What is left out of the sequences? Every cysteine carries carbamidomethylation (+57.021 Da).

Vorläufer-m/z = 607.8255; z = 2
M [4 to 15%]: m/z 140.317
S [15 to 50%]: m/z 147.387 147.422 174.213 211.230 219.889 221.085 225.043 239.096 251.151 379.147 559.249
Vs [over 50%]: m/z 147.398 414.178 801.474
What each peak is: 414.18: b3 | 801.47: y7
Peptide call: FEHPLHHLGK [60%]

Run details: Species in the dataset: Spodoptera frugiperda and Trichoplusia ni. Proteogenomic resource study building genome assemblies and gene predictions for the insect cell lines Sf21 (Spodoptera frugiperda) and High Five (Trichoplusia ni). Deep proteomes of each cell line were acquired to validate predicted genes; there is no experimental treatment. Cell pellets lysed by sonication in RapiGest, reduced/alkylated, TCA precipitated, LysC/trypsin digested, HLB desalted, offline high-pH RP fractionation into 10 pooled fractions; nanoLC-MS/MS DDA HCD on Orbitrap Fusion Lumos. Sample conditions: strain: High Five; material: cells; extract: tryptic peptides, high pH reversed-phase prefractionated; method: MaxQuant Andromeda peak list, HCD FTMS. Peptides were generated by digestion with trypsin. Peaks come from MaxQuant's processed lists, in which most multiply charged fragments are given as 1+.